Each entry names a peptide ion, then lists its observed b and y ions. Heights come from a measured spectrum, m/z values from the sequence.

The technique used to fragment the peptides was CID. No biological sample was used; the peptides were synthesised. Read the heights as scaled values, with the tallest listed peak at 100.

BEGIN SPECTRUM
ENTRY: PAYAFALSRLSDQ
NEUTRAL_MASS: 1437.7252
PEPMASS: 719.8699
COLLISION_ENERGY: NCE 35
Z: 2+
mass/charge	I(rel)	Annotation
262.103	25	y2
332.160	20	b3
349.135	21	y3
403.198	25	b4
445.241	2	y8 2+
462.219	25	y4
489.264	12	b9 2+
518.775	1	y9 2+
545.806	11	b10 2+
550.266	35	b5
554.293	1	y10 2+
589.322	13	b11 2+
618.321	44	y5
621.303	49	b6
635.825	5	y11 2+
646.835	59	b12 2+
705.353	82	y6
734.387	30	b7
818.437	68	y7
821.419	19	b8
889.474	77	y8
977.520	64	b9
1036.542	65	y9
1090.604	100	b10
1107.579	23	y10
1177.636	75	b11
1270.643	18	y11
1292.663	52	b12
1341.680	2	y12
END SPECTRUM

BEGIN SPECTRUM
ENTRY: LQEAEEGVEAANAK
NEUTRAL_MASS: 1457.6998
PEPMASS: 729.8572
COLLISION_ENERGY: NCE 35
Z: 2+
mass/charge	I(rel)	Annotation
218.150	3	y2
242.150	23	b2
332.193	18	y3
371.193	17	b3
403.230	18	y4
442.230	13	b4
474.267	33	y5
509.246	1	y10 2+
544.765	1	y11 2+
571.272	18	b5
603.310	69	y6
609.286	4	y12 2+
673.315	11	y13 2+
700.315	28	b6
702.378	20	y7
757.336	6	b7
759.400	90	y8
856.405	32	b8
888.442	68	y9
985.447	19	b9
1017.485	52	y10
1056.484	15	b10
1088.522	52	y11
1127.521	22	b11
1217.564	100	y12
1241.564	8	b12
1312.602	7	b13
END SPECTRUM

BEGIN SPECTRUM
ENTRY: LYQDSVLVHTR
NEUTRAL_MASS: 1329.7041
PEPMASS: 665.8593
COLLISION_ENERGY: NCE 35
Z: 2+
mass/charge	I(rel)	Annotation
276.167	24	y2
277.155	14	b2
313.193	3	y5 2+
362.727	3	y6 2+
405.213	19	b3
406.243	16	y7 2+
413.226	100	y3
463.756	8	y8 2+
512.294	68	y4
520.240	41	b4
527.786	59	y9 2+
528.280	27	b9 2+
578.803	5	b10 2+
607.272	19	b5
609.317	54	y10 2+
625.378	81	y5
706.341	11	b6
724.446	30	y6
811.478	54	y7
819.425	19	b7
918.493	14	b8
926.505	62	y8
1054.564	41	y9
1055.552	38	b9
1156.600	30	b10
1217.627	3	y10
END SPECTRUM

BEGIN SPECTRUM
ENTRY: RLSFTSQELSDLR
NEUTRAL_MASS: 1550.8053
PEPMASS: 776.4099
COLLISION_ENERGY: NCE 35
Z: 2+
mass/charge	I(rel)	Annotation
288.203	48	y2
603.346	7	y5
605.341	2	b5
732.389	1	y6
820.431	2	b7
947.479	1	y8
949.474	10	b8
1062.558	3	b9
1149.590	2	b10
1264.617	100	b11
1282.627	2	y11
1377.701	3	b12
1395.711	3	y12
END SPECTRUM